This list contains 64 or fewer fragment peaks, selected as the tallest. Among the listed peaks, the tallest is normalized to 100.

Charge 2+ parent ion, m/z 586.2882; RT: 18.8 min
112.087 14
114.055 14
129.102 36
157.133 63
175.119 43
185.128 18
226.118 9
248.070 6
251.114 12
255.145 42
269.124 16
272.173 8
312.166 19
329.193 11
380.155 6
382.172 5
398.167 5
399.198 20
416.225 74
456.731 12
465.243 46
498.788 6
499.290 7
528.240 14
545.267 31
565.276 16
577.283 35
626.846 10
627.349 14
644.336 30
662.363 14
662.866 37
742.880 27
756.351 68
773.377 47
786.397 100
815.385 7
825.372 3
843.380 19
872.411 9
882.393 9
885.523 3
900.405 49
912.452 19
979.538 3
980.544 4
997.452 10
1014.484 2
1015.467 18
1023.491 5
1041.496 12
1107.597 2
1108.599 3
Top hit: (ac)-AEREVESGPR (prob. 0.99)
Mods: acetylation on the N-terminus; Monoisotopic mass: 1170.5629 Da; Precursor mass error: -0.9 ppm; Intensity explained: 60%; Backbone bonds with an ion: 9 of 9; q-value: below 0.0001; Source protein: Zinc finger MYM-type protein 4 (ZMYM4, Q5VZL5); Residues: 2-11; Organism: Homo sapiens; Measured neutral mass: 1170.562 Da; Stretches of unproven order: none
Interpreted peaks:
175.119,y1
272.173,y2
329.193,y3
416.225,y4
545.267,y5
644.336,y6
773.377,y7
465.243,y8++
114.055,b1
399.198,b3
528.240,b4
756.351,b6
843.380,b7
900.405,b8
997.452,b9
255.145,y2-NH3
312.166,y3-NH3
912.452,y8-NH3
456.731,y8-NH3++
1041.496,y9-NH3
382.172,b3-NH3
825.372,b7-H2O
882.393,b8-H2O
815.385,a7
872.411,a8
577.283,prec-H2O++
112.087,immonium R-NH3

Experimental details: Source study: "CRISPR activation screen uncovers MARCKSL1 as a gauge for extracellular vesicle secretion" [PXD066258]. The sample analysed here came from Homo sapiens. TurboID streptavidin pull-down gel bands; reduction, alkylation, in-gel trypsin digestion. The protease used was trypsin. Fragmentation mode: HCD.